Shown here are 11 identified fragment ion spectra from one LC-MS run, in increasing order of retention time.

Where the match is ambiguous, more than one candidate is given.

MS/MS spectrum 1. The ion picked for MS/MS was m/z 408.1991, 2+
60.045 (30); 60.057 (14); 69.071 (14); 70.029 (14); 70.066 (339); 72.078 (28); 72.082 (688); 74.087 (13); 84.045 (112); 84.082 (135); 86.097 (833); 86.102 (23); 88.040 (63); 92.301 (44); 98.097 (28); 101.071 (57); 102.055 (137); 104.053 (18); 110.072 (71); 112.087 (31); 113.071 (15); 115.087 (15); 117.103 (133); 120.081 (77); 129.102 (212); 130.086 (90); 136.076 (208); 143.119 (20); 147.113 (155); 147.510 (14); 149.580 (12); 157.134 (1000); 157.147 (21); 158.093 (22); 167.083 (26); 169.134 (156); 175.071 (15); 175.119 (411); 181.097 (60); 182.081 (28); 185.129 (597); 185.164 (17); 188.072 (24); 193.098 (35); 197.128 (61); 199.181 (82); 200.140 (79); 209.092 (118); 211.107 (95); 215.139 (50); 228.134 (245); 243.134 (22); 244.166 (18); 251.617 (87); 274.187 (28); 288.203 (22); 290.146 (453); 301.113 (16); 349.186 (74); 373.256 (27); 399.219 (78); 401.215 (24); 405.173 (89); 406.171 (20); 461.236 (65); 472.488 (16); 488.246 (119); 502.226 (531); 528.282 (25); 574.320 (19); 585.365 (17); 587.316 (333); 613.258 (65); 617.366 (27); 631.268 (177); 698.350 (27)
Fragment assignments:
mz,ion
157.134,a_2
86.097,imm(L/I)
185.129,b_2
502.226,y_4
290.146,y_2
175.119,y_1
70.066,imm(P)
631.268,y_5
102.055,imm(E)
84.045,imm(E-H2O)
405.173,y_3
251.617,y_4(2+)
613.258,y_5-H2O
88.040,imm(D)
215.139,internal-LE-CO
112.087,imm(R-NH3)
243.134,internal-LE
158.093,y_1-NH3
Proposed peptide: ALEPDDR - almost certain, 99%
Chemical formula: C33H54N10O14
Error: +1.9 ppm
Explained intensity: 55%
Stretches of unproven order: A1-L2

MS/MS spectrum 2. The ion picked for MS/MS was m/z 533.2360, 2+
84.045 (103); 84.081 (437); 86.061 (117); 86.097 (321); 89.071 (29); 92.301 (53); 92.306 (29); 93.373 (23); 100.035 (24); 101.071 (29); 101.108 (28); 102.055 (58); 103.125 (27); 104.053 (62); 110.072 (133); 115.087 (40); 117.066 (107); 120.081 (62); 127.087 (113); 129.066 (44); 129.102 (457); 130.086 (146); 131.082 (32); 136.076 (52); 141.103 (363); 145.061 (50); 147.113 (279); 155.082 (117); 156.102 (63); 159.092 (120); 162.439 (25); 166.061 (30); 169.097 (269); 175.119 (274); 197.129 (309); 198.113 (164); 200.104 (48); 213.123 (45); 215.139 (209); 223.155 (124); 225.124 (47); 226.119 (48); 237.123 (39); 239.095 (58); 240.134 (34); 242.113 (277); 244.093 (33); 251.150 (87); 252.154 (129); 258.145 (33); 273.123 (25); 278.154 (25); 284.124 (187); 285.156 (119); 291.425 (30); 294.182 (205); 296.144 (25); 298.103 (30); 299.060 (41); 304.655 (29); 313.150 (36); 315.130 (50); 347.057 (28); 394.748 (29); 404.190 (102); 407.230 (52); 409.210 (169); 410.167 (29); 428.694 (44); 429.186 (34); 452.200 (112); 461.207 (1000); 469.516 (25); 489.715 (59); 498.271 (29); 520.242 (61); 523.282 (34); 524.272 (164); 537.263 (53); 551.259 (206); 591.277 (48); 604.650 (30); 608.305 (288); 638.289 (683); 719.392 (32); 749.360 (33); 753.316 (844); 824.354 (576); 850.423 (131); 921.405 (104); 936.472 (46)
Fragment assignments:
mz,ion
461.207,y_8(2+)
753.316,y_6
638.289,y_5
824.354,y_7
242.113,b_3
175.119,y_1
551.259,y_4
284.124,internal-PAD
285.156,a_4
452.200,y_8-H2O(2+)
117.066,a_2
921.405,y_8
404.190,y_3
120.081,imm(F)
489.715,y_9(2+)
145.061,b_2
226.119,internal-GPA
313.150,b_4
410.167,b_5-H2O
273.123,y_2-NH3
Proposed peptide: SGPADSFNDR - almost certain, 99%
Chemical formula: C43H64N14O18
Error: +4.8 ppm
Explained intensity: 42%
Stretches of unproven order: N8-D9

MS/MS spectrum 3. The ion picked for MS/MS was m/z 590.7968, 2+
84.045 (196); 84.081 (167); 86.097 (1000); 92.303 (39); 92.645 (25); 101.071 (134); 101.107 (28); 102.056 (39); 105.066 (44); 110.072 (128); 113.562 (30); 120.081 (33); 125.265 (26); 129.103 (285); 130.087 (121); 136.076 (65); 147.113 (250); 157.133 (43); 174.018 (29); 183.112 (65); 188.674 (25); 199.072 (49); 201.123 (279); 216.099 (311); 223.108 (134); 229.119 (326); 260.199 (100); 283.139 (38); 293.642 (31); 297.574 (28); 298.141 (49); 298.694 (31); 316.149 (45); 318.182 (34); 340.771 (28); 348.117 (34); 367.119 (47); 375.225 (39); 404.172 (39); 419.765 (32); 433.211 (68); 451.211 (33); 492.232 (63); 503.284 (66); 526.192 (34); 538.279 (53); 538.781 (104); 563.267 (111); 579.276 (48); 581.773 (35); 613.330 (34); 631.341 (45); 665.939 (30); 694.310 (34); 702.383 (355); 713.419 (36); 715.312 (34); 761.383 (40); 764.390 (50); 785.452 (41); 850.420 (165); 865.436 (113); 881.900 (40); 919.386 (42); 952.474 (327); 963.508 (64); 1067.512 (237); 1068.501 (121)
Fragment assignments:
mz,ion
86.097,imm(L/I)
702.383,y_6
952.474,y_8
229.119,b_2
129.103,y_1-H2O
201.123,a_2
147.113,y_1
1067.512,y_9
84.045,imm(Q-NH3)
84.081,imm(K-NH3)
101.071,imm(Q)
130.087,y_1-NH3
865.436,y_7
260.199,y_2
503.284,y_4
136.076,imm(Y)
298.141,b_3-H2O
631.341,y_5
316.149,b_3
375.225,y_3
613.330,y_5-H2O
101.107,imm(K)
Proposed peptide: IDSYAQQDLK - almost certain, 99%
Chemical formula: C51H81N13O19
Error: +1.6 ppm
Explained intensity: 62%
Stretches of unproven order: none

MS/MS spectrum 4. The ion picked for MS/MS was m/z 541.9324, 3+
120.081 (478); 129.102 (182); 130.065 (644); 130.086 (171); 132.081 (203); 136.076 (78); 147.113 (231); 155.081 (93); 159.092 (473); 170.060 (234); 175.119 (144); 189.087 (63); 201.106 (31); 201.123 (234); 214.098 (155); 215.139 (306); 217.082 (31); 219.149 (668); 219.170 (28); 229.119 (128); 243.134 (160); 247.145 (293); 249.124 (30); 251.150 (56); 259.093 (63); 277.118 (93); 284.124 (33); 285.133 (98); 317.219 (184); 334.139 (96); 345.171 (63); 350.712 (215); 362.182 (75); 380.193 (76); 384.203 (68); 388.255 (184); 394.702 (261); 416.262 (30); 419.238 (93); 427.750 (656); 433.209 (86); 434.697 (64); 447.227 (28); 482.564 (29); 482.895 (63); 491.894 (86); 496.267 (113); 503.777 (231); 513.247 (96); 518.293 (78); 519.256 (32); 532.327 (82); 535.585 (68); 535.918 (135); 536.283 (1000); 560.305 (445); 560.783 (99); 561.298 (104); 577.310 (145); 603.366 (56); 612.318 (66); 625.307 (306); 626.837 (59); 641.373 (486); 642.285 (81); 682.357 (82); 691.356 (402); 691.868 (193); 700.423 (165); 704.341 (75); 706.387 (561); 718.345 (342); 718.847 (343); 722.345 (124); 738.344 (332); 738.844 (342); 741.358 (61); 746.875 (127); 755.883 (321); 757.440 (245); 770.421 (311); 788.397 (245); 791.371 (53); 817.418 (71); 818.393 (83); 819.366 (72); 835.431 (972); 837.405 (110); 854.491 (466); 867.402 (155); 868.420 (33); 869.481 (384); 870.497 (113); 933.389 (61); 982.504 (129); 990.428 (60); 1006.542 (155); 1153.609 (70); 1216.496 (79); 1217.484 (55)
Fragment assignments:
mz,ion
560.305,y_6
215.139,a_2
247.145,b_4(2+)
394.702,y_8(2+)
788.397,y_8
147.113,y_1
317.219,y_3
388.255,y_4
129.102,y_1-H2O
130.086,y_1-NH3
243.134,b_2
722.345,b_6
380.193,b_3
704.341,b_6-H2O
362.182,b_3-H2O
819.366,b_7-NH3
Proposed peptide: ELHLNDNPMGDAGLK - almost certain, 99%
Chemical formula: C68H110N20O24S
Error: +1.9 ppm
Explained intensity: 16%
Stretches of unproven order: E1-L2, N5-D6, P8-M9, G10-D11, G13-L14
Apparently also in the isolation window: IEEVFHVEPQLQR/3 at m/z 541.96, with y_1 175.119, y_3 416.262, y_5 641.373, y_6 770.421, y_7 869.481, y_8 1006.542, y_9 1153.609

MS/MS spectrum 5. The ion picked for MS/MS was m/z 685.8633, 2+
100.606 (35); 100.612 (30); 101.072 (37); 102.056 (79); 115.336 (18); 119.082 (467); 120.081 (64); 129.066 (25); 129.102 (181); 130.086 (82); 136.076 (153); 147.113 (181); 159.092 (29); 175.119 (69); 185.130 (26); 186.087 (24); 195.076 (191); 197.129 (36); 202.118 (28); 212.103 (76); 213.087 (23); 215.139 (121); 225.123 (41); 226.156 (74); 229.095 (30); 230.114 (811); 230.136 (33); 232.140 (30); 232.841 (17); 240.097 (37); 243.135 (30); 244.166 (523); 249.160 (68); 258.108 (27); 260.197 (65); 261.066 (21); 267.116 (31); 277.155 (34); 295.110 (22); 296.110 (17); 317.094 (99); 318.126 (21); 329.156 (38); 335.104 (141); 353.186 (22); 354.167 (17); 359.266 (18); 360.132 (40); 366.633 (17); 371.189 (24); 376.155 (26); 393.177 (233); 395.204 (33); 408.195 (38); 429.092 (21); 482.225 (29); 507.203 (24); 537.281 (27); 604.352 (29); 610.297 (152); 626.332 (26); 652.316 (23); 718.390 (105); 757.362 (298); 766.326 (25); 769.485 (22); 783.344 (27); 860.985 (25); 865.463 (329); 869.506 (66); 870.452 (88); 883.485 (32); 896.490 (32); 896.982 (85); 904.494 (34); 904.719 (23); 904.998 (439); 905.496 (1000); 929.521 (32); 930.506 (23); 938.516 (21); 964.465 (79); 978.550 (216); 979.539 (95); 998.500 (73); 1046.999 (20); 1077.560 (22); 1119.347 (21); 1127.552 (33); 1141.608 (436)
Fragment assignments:
mz,ion
230.114,b_2
1141.608,y_9
865.463,y_7
393.177,b_3
978.550,y_8
129.102,y_1-H2O
147.113,y_1
136.076,imm(Y)
718.390,y_6
130.086,y_1-NH3
212.103,b_2-H2O
260.197,y_2
120.081,imm(F)
360.132,internal-NNM
101.072,imm(Q)
604.352,y_5
202.118,a_2
376.155,b_3-NH3
507.203,internal-FNNM
213.087,b_2-NH3
359.266,y_3
Proposed peptide: TQYIFNNMVLK - almost certain, 99%
Chemical formula: C63H99N15O17S
Error: +4.1 ppm
Explained intensity: 36%
Stretches of unproven order: T1-Q2, N7-M8

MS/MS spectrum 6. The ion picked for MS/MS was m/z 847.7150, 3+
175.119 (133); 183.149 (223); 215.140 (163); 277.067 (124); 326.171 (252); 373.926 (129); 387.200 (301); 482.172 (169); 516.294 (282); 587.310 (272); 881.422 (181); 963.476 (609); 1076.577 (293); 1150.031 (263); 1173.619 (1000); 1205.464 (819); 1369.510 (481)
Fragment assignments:
mz,ion
1173.619,y_10
1205.464,b_9
963.476,y_8
1076.577,y_9
587.310,y_10(2+)
326.171,internal-PID
482.172,b_7(2+)
Proposed peptide: C[Carbamidomethyl]C[Carbamidomethyl]NHPYMIEYPIDPVTQEFK - highly likely, 90%
Chemical formula: C113H165N27O34S3
Error: +2.3 ppm
Explained intensity: 60%
Stretches of unproven order: C1-M7, I8-E9, D13-K20

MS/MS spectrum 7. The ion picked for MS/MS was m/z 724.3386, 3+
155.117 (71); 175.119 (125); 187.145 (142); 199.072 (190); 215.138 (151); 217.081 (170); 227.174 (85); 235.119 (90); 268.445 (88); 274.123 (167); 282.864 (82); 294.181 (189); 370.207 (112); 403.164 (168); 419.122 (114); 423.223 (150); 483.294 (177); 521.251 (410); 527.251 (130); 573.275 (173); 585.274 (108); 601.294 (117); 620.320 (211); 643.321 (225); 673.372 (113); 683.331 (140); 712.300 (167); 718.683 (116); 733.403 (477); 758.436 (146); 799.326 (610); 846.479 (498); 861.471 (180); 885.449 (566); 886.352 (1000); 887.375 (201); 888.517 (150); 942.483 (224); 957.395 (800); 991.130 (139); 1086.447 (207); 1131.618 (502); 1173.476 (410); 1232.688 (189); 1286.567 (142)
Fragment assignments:
mz,ion
886.352,y_7
957.395,y_8
799.326,y_6
885.449,b_8
1173.476,y_10
643.321,b_6
1086.447,y_9
199.072,internal-SE-H2O
294.181,y_2
483.294,b_5
217.081,internal-SE
403.164,internal-C[Carbamidomethyl]LE
274.123,internal-IC[Carbamidomethyl]
712.300,y_5
423.223,y_3
1286.567,y_11
419.122,internal-C[Carbamidomethyl]EE
370.207,b_4
Proposed peptide: LAQGIC[Carbamidomethyl]LELSEASSC[Carbamidomethyl]EEFK - almost certain, 99%
Chemical formula: C91H147N23O34S2
Error: +0.8 ppm
Explained intensity: 52%
Stretches of unproven order: L1-G4, L7-E8, C15-E16, F18-K19

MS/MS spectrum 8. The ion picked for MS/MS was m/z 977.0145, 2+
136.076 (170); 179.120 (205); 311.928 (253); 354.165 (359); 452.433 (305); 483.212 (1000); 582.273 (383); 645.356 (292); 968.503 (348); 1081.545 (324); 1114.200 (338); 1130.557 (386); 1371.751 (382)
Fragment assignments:
mz,ion
483.212,b_4
1130.557,y_10
582.273,b_5
1371.751,y_12
354.165,b_3
968.503,precursor-NH3(2+)
1081.545,b_9
Proposed peptide: [Gln->pyro-Glu]-QEIEVLKEEIGNAQLEK - highly likely, 90%
Chemical formula: C85H141N21O31
Error: +2.2 ppm
Explained intensity: 67%
Stretches of unproven order: Q1-I3, L6-K7, I10-K17

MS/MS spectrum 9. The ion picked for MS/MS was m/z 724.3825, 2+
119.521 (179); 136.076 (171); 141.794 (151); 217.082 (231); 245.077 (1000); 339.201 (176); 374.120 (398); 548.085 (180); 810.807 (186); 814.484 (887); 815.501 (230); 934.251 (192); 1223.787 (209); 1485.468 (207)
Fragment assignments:
mz,ion
245.077,b_2
814.484,y_7
374.120,b_3
217.082,a_2
339.201,internal-PLQ
Proposed peptide: DEELFPLQVVMK - highly likely, 90%
Chemical formula: C66H106N14O20S
Error: +5.2 ppm
Explained intensity: 61%
Stretches of unproven order: D1-E2, L4-F5, P6-K12

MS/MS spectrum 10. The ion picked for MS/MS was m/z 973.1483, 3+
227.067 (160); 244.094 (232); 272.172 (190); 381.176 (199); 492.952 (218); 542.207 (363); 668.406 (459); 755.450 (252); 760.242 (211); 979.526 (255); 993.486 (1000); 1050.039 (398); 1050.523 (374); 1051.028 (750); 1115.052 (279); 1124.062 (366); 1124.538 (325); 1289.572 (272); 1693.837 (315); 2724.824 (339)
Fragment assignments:
mz,ion
993.486,y_18(2+)
668.406,y_6
1050.039,y_19(2+)
542.207,b_5-NH3
1115.052,y_20-NH3(2+)
979.526,y_9
755.450,y_7
244.094,b_2
272.172,y_2
227.067,b_2-NH3
Proposed peptide: QDSIDLFLGNYSVDELESHSPLSVPR - highly likely, 90%
Chemical formula: C128H197N33O45
Error: +3.1 ppm
Explained intensity: 52%
Stretches of unproven order: Q1-D2, S3-F7, G9-E17, S18-H19, P21-V24, P25-R26

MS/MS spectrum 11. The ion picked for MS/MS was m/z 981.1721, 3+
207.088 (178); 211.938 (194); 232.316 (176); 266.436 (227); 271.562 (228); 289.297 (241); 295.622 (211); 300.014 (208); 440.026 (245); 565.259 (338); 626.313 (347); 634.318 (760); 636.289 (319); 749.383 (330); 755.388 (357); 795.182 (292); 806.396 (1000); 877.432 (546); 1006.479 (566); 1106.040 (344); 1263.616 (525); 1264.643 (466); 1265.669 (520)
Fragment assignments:
mz,ion
806.396,y_8
1006.479,y_10
877.432,y_9
1263.616,y_13
565.259,y_5
749.383,b_7
636.289,y_6
Proposed peptide: QPPGQQLEEFLQLAVGTVEAGLASESSR - highly likely, 90%
Chemical formula: C127H205N35O45
Error: +3.9 ppm
Explained intensity: 42%
Stretches of unproven order: Q1-L7, E8-V15, G16-V18, G21-L22, S24-R28

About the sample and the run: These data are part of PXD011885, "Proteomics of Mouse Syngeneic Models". Biological source: Mus musculus. Sample conditions: strain: MC38; tumor type: colorectal cancer; extract: membrane-enriched fraction. Protein digestion was performed with trypsin. Instrument: Q Exactive, HCD.